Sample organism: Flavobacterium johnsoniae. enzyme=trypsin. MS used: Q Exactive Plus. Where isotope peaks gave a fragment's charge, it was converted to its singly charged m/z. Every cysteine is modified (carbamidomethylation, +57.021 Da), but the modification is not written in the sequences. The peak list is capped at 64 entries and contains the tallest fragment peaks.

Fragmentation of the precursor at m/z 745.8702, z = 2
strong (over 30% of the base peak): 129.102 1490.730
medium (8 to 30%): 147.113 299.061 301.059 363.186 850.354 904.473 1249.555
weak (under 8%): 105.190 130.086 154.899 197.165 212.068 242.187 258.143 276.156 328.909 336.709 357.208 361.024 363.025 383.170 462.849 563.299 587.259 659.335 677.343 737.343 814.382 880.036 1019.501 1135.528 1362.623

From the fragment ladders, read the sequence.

For precursor m/z 745.8702 and charge 2+: neutral mass 1489.726 Da.

y series, read from the C-terminus, starting from water plus a proton (19.018):
y1 147.113: +128.095 = K
y2 276.156: +129.043 = E
y3 363.186: +87.030 = S
y5 563.299: +200.113 = a gap that fits L/I + S, or T + V (order open)
y6 677.343: +114.044 = N
y8 904.473: +227.130 = a gap that fits A + R, or L/I + N, or Q + V (order open)
y9 1019.501: +115.028 = D
y11 1249.555: +230.054 = tentatively D + D
y12 1362.623: +113.068 = L/I
Gap from the last y ion to MH+: 128.11 = K

b series, read from the N-terminus, starting from a proton (1.007):
b2 242.187: +241.180 = a gap that fits K + L/I (order open)
b3 357.208: +115.021 = D
b5 587.259: +230.051 = tentatively D + D
b7 814.382: +227.123 = a gap that fits A + R, or L/I + N, or Q + V (order open)

From b 357.208, y 1019.501 and the neutral mass: 115.03 = D

The steps fix KLDDD<gap 227.123>N<gap 200.113>SEK, where a mass stands for residues that they leave open. L is written for L/I.

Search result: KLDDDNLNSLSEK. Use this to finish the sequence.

NL weighs 227.127, for the gap of 227.123.
SL weighs 200.116, for the gap of 200.113.
Calculated mass 1489.726 Da; observed 1489.726 Da.

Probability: 99%
Matched peaks: parent = 1490.730, y(1)-18 = 129.102, y(11) = 1249.555, y(3) = 363.186, y(1) = 147.113, y(8) = 904.473, parent-17^2+ = 737.343, y(5) = 563.299, y(1)-17 = 130.086, y(2)-18 = 258.143, y(9) = 1019.501, b(7) = 814.382, b(3) = 357.208, y(12) = 1362.623, b(5) = 587.259, y(6) = 677.343, y(2) = 276.156, b(2) = 242.187, y(6)-18 = 659.335